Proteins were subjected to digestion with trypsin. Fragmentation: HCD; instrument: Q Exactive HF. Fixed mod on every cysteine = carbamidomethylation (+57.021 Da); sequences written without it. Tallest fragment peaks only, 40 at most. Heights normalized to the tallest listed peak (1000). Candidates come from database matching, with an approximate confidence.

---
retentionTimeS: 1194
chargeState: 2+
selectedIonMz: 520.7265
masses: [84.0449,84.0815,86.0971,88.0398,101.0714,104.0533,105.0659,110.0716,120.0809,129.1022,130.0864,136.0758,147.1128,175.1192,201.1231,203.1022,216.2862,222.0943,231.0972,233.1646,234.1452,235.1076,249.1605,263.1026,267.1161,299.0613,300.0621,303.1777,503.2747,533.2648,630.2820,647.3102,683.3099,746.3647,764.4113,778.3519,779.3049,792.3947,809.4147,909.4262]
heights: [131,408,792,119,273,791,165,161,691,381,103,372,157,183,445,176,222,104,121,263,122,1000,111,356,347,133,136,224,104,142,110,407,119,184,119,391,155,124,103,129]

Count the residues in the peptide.
Peptide length = 8 residues.

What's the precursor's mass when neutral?
That works out to 1039.438 Da: (m/z − 1.00728) × 2.

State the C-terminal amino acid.
Residue: arginine (R).

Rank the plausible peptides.
DFMNTEQR (confidence 99%)

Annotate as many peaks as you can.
[(235.11, "a2"), (104.05, "imm M"), (120.08, "imm F"), (647.31, "y5"), (778.35, "y6"), (263.10, "b2"), (101.07, "imm Q"), (303.18, "y2"), (175.12, "y1"), (203.10, "TE-CO internal"), (533.26, "y4"), (84.04, "imm E-H2O"), (231.10, "TE internal"), (88.04, "a1"), (630.28, "y5-NH3")]

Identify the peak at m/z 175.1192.
That's y1 at m/z 175.1192, in other words the last residue (R), charge 1+.

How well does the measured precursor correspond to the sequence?
Theoretical m/z = 520.7269, thus error = -0.8 ppm.

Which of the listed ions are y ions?
y1, y2, y4, y5 and y6.

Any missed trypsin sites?
No site was missed.